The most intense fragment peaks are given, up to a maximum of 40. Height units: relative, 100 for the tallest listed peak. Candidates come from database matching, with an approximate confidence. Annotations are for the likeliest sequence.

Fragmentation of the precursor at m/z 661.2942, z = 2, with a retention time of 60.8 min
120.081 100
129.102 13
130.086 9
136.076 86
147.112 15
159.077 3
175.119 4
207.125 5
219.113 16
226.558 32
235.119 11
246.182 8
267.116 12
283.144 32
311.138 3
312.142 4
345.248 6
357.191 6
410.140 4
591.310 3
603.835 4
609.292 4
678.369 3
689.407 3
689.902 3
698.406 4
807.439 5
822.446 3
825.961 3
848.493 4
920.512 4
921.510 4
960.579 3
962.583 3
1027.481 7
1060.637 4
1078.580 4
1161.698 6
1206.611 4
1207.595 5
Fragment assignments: 147.112 (y1) | 591.310 (y5) | 1027.481 (y9) | 410.140 (b3) | 129.102 (y1-H2O) | 130.086 (y1-NH3) | 267.116 (a2) | 136.076 (imm(Y))
Putative peptide: YMDAYSAMELK - 0.90
Mods: none; Elemental formula: C58H88N12O19S2; Precursor error: +0.6 ppm; Intensity explained: 33%; Protein match: Ribosomal protein S9 (FOMPIDRAFT_1022053, S8FRK2); Residues: 97-107; Order taken from the database: Y1-M2, A4-S6, A7-L10

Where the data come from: The sample was prepared from Fomitopsis pinicola. The digest was prepared with trypsin. Tandem mass spectra were obtained on Orbitrap Exploris 480.